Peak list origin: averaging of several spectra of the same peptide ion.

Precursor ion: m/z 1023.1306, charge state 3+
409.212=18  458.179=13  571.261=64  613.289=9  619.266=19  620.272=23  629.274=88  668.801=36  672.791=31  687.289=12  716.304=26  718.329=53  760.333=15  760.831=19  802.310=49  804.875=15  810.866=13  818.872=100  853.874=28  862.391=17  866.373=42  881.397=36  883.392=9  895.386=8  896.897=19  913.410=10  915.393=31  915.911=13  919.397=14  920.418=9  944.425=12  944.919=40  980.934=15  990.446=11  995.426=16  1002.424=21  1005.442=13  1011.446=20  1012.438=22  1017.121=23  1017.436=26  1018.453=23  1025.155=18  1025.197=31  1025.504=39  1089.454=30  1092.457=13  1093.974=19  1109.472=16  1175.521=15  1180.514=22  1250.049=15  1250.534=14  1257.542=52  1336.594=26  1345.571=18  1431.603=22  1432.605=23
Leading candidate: QDVDIFYNNAGVSNVSSPASSIDM[Oxidation]MSFR (confidence 50%); alternatively QDVDIFYNNAGVSNVSSPASSIDMM[Oxidation]SFR (confidence 45%)
Peak annotations under the best match:
mz,ion
409.212,y3
687.289,y5
802.310,y6
915.393,y7
1002.424,y8
1089.454,y9
1257.542,y11
629.274,y11++
672.791,y12++
1431.603,y13
716.304,y13++
866.373,y16++
915.911,y17++
944.425,y18++
1093.974,y21++
1175.521,y22++
458.179,b4
571.261,b5
718.329,b6
881.397,b7
995.426,b8
1109.472,b9
1180.514,b10
1336.594,b12
620.272,y11-H2O++
1092.457,b9-NH3
1017.121,parent-H2O+++
1017.436,parent-NH3+++
1432.605,y13 iso1

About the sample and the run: The sample originates from Zea mays. Fragmentation = CID.